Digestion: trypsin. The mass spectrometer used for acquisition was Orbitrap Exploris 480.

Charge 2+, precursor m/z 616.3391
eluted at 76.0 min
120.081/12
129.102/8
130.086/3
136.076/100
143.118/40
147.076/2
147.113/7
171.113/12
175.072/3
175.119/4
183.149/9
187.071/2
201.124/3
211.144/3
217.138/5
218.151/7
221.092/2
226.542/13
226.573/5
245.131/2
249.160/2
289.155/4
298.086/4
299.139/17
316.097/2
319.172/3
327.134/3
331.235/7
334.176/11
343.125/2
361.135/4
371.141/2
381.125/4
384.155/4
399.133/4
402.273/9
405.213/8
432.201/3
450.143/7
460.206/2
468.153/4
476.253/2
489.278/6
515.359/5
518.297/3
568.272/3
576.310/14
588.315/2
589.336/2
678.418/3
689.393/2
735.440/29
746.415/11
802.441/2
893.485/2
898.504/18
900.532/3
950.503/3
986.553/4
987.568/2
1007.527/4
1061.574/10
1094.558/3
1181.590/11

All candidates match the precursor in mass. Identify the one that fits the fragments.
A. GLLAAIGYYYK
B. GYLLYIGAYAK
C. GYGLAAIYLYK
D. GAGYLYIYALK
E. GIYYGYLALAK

Best fit: E
The matched b and y ions number 3 for A, 5 for B, 2 for C, 2 for D and 11 for E.

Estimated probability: 0.99
Labelled peaks: y1-H2O 129.102, y1-NH3 130.086, imm. Y 136.076, a2 143.118, y1 147.113, b2 171.113, y2-NH3 201.124, y2 218.151, int. YG 221.092, int. YY-CO 299.139, int. YY 327.134, y3 331.235, b3 334.176, int. YYG 384.155, y4 402.273, int. GYLA 405.213, y5 515.359, y6 678.418, y7 735.440, y8 898.504, y9 1061.574